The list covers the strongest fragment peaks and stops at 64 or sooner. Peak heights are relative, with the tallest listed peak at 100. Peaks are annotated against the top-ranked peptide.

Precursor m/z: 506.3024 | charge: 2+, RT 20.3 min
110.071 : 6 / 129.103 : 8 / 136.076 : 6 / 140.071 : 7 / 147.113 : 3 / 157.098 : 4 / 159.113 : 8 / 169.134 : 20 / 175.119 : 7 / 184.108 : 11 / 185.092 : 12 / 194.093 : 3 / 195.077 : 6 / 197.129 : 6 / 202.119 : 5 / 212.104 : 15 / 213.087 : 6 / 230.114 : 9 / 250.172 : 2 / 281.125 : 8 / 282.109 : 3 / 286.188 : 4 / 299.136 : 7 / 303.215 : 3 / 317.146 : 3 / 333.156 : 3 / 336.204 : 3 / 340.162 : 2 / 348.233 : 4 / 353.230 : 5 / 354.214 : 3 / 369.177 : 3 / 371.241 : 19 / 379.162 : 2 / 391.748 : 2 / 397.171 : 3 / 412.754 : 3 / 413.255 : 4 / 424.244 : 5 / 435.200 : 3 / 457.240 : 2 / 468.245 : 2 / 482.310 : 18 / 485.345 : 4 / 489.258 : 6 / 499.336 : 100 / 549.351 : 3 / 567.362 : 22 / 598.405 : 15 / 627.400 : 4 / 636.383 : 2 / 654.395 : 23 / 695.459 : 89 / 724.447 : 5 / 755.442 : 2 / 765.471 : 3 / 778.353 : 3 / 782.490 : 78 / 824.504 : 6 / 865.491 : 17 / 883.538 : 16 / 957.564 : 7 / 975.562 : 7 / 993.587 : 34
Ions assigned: y1 +K at 147.113, y2 +R at 303.215, y4 +PV at 499.336, y4^2 at 250.172, y5 +V at 598.405, y6 +P at 695.459, y6^2 at 348.233, y7 +S at 782.490, y7^2 at 391.748, y8 +T at 883.538, b2 +QT at 230.114, b3 +S at 317.146, b8 at 865.491, y1-H2O at 129.103, y2-NH3 at 286.188, y4-NH3 at 482.310, y7-NH3 at 765.471, b2-H2O at 212.104, b2-NH3 at 213.087, b3-H2O at 299.136, b4-NH3 at 397.171, b8-H2O^2 at 424.244, a2 at 202.119, int. SP-CO at 157.098, int. PV-CO at 169.134, int. SP at 185.092, int. PV at 197.129, int. PVR at 353.230, int. PVPVR at 549.351
Sequence: QTSPVPVRK - very high
Modified residues: none | Precursor error: +2.9 ppm | Protein: Serine/threonine-protein kinase LATS2 (LATS2, Q9NRM7) | Protein positions: 574-582 | Taxon: Homo sapiens | Precursor neutral mass: 1010.590 Da | Order not fixed by the main ion series: P6-V7

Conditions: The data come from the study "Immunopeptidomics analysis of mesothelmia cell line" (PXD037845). Taxon: Homo sapiens. Sample preparation did not include digestion with a protease. The experiment used Orbitrap Fusion as its mass spectrometer.